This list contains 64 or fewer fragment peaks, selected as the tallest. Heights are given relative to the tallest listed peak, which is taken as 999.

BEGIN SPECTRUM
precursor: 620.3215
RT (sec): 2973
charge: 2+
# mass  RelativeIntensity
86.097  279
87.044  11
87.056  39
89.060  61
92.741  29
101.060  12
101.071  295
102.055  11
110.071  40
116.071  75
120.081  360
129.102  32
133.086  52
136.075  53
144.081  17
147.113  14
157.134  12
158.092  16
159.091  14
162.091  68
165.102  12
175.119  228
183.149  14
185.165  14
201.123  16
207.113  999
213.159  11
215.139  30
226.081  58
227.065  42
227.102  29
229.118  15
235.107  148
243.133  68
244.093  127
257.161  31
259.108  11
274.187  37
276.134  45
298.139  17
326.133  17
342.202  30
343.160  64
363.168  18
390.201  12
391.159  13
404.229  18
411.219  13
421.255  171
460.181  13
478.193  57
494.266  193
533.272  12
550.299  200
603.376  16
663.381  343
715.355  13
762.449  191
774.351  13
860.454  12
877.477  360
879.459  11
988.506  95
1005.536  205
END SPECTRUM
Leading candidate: SFQDVLEFVR, very strong, 99%
PTMs: none
Theoretical neutral mass: 1238.6295 Da
Error: -0.9 ppm
Share of listed intensity explained: 85%
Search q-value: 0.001
Measured neutral mass: 1238.628 Da
Residues the ladder does not order: S1-F2
Fragment annotation: a2 = 207.113, F immonium = 120.081, y7 = 877.477, y5 = 663.381, Q immonium = 101.071, L/I immonium = 86.097, y1 = 175.119, y8 = 1005.536, y4 = 550.299, y8-H2O++ = 494.266, y6 = 762.449, y3 = 421.255, b2 = 235.107, internal QD = 244.093, y8-NH3 = 988.506, internal LE = 243.133, internal QDV = 343.160, b4 = 478.193, internal FQ = 276.134, y2 = 274.187, y2-NH3 = 257.161, internal VLE = 342.202, internal LE-CO = 215.139, b3 = 363.168, y3-NH3 = 404.229, y1-NH3 = 158.092, internal VL-CO = 185.165, internal FQD = 391.159, b4-H2O = 460.181, internal LEF = 390.201, y7-NH3 = 860.454, y4-NH3 = 533.272, E immonium = 102.055, internal VL = 213.159

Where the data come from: The sample derives from Salmonella enterica subsp. enterica serovar Cerro. Pull-down of proteins from Salmonella enterica serovar Cerro 87 lysate using biotinylated DNA probes with or without phosphorothioate (PT) modification. The design compares proteins bound to the PT-modified probe (B12) with those bound to the non-PT probe (B34), which has the same sequence. Sample details: strain: Cerro 87; material: cell lysate pull-down; medium: LB; treatment: PT-modified DNA probe B12 pull-down. For digestion, trypsin was used. Note that the instrument was Q Exactive.